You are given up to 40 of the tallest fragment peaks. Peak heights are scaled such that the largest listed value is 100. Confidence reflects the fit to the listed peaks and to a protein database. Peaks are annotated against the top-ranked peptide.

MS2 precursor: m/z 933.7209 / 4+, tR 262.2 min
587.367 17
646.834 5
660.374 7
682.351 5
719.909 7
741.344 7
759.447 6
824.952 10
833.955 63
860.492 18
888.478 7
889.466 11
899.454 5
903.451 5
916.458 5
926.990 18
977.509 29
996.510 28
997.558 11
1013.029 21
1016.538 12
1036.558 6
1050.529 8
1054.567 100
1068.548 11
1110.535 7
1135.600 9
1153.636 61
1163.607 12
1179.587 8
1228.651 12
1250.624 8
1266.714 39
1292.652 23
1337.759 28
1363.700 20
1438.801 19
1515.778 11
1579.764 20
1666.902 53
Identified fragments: 587.367 [b5], 646.834 [b11²⁺], 660.374 [y6], 682.351 [b12²⁺], 719.909 [y14²⁺], 759.447 [y7], 824.952 [y16-H2O²⁺], 833.955 [y16²⁺], 860.492 [y8], 888.478 [b8], 889.466 [y17-H2O²⁺], 926.990 [y18²⁺], 977.509 [y19²⁺], 997.558 [y9], 1013.029 [y20²⁺], 1016.538 [b9], 1036.558 [y10-H2O], 1054.567 [y10], 1068.548 [y21-NH3²⁺], 1153.636 [y11], 1163.607 [b10], 1228.651 [b11-CH4SO], 1266.714 [y12], 1292.652 [b11], 1337.759 [y13], 1363.700 [b12], 1438.801 [y14], 1579.764 [b14], 1666.902 [y16]
Candidate sequences:
- IGLFRPGM(+15.99)QFEATDQATGEPMTALVGHTVLEATAR (99%)
Modified residues: oxidation on M8 | Molecular formula: C162H259N45O52S2 | Calculated mass: 3730.8447 Da | Error: +2.6 ppm | Matched intensity: 87% | Bonds covered: 20 of 34 | Protein: Rhoptry protein 4 (ROP4, Q5Y808) | Protein's organism: Toxoplasma gondii | Order taken from the database: I1-R5, P6-M8, T13-D14, G18-E19, P20-M21, L30-R35

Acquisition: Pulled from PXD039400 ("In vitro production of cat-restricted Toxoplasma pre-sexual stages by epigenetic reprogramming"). Species in the dataset: Homo sapiens and Toxoplasma gondii RH. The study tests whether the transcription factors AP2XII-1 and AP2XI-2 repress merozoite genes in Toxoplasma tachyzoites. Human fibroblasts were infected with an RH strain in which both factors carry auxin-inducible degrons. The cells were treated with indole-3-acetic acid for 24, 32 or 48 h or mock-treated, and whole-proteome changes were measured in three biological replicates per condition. Sample conditions: strain: RH AP2XII-1 mAID / AP2XI-2 mAID; material: infected human foreskin fibroblast cells; genotype: AP2XII-1 and AP2XI-2 conditional double knockdown (auxin-inducible degron); treatment: indole-3-acetic acid (AP2 depletion); time: 48 h; medium: DMEM with 10% fetal bovine serum. For digestion, trypsin was used. Spectra from Q Exactive HF.